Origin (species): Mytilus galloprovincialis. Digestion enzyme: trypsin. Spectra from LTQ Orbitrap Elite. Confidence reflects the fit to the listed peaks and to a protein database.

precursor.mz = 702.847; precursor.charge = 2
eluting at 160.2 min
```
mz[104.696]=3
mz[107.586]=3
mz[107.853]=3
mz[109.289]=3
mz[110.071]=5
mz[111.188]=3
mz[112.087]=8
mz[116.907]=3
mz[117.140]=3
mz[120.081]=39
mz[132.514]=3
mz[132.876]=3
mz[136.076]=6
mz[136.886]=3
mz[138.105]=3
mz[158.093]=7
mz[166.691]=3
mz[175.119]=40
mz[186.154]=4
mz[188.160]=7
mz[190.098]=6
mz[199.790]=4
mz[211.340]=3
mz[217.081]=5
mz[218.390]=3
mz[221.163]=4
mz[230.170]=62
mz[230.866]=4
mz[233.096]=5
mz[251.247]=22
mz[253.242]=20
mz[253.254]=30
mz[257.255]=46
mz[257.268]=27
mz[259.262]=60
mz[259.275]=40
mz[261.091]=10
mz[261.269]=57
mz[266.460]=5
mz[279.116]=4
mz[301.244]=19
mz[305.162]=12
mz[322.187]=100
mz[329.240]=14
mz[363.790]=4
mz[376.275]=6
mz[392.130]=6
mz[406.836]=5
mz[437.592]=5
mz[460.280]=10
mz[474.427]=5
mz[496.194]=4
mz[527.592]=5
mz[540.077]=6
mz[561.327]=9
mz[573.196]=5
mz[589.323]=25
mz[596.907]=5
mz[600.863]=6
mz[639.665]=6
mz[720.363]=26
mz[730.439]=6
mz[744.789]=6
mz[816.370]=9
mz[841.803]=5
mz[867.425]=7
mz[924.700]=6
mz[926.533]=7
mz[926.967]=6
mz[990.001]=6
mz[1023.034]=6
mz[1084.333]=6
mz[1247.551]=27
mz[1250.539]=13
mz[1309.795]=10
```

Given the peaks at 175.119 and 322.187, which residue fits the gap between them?
The gap comes to 147.068. The residue that fits is phenylalanine (F), residue mass 147.068.

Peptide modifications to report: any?
Yes. On the peptide: a TMT 6/10/11-plex tag on the N-terminus.

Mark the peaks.
175.119 y(1)+ +R
322.187 y(2)+ +F
816.370 y(6)+
329.240 b(1)+ +(+229.16)-V
460.280 b(2)+ +M
589.323 b(3)+ +E
720.363 b(4)+ +M
867.425 b(5)+ +F
158.093 y(1)-NH3+
305.162 y(2)-NH3+
301.244 a(1)+
561.327 a(3)+
392.130 internal MEM
112.087 Imm-R-NH3
120.081 Imm-F
230.170 whole tag

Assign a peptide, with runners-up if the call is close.
(+229.16)-VMEMFTDFR - 0.99

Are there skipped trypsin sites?
No missed cleavages.